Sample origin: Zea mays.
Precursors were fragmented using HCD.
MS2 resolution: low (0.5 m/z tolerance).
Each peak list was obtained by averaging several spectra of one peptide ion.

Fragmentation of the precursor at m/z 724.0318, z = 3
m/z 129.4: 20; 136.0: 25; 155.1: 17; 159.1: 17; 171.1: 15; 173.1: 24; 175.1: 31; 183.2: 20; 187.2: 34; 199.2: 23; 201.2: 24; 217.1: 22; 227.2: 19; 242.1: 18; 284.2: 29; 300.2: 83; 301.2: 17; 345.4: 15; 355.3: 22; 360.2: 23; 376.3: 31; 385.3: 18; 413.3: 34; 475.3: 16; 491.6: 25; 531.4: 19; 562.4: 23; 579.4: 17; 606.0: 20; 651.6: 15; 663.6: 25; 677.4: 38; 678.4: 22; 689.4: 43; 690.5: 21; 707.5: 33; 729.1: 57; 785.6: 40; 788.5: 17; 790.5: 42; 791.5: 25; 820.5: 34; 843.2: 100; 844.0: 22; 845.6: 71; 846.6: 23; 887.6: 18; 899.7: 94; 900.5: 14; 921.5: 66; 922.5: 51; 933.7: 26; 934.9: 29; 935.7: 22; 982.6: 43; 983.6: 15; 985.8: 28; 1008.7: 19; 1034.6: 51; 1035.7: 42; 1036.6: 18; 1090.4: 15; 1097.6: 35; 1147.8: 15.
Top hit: LSTAIDLMDIDHGVSAGALDR
How sure: almost certain, 99%
Modified residues: none | Formula: C91H152N26O33S | Calculated mass: 2169.0736 Da
Assignments:
173.1 a2
175.1 y1
183.2 b2-18
201.2 b2
284.2 b3-18
345.4 y7(2+)
355.3 b4-18
385.3 y3-18
531.4 y5
562.4 y16(3+)
606.0 y12(2+)
663.6 y13(2+) or b12(2+)
689.4 y7
690.5 y7 isotope
729.1 y14(2+)
785.6 y15(2+)
788.5 y8
820.5 b16(2+)
843.2 y16(2+)
845.6 y9 or b8
899.7 y17(2+)
934.9 y18(2+)
982.6 y10
983.6 y10 isotope
985.8 y19(2+)
1097.6 y11